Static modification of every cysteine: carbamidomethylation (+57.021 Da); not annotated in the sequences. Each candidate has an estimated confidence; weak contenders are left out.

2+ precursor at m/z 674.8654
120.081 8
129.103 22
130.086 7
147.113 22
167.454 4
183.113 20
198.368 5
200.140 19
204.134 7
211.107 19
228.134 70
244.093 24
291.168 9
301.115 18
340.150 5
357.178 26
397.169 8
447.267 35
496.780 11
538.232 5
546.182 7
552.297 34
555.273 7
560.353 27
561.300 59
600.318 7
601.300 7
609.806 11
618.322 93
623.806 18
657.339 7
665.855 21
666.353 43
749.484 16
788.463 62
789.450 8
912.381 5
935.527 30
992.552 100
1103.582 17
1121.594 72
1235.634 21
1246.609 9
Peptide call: INEGFDLLRSGK
Reliability: firm
Competing matches: none found
Chemical formula: C59H97N17O19; Precursor error: +1.2 ppm; Explained intensity: 88%; Backbone bonds with an ion: 10 of 11; Source protein: Alcohol dehydrogenase 1C (ADH1C, P00326)
Ions assigned: 147.113 y1+, 204.134 y2+, 291.168 y3+, 447.267 y4+, 560.353 y5+, 788.463 y7+, 935.527 y8+, 992.552 y9+, 496.780 y9++, 1121.594 y10+, 561.300 y10++, 1235.634 y11+, 618.322 y11++, 228.134 b2+, 357.178 b3+, 129.103 y1-H2O+, 130.086 y1-NH3+, 1103.582 y10-H2O+, 552.297 y10-H2O++, 609.806 y11-NH3++, 211.107 b2-NH3+, 340.150 b3-NH3+, 397.169 b4-NH3+, 200.140 a2+, 665.855 p-H2O++, 666.353 p-NH3++, 244.093 NE internal, 301.115 NEG internal, 120.081 F immonium

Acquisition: Source species: Homo sapiens. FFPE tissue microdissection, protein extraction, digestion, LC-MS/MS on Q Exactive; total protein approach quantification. Experimental condition: material: colorectal tissue, microdissected cells (FFPE); clinical group: normal mucosa. Digestion of the proteins employed trypsin. The fragments were produced by HCD.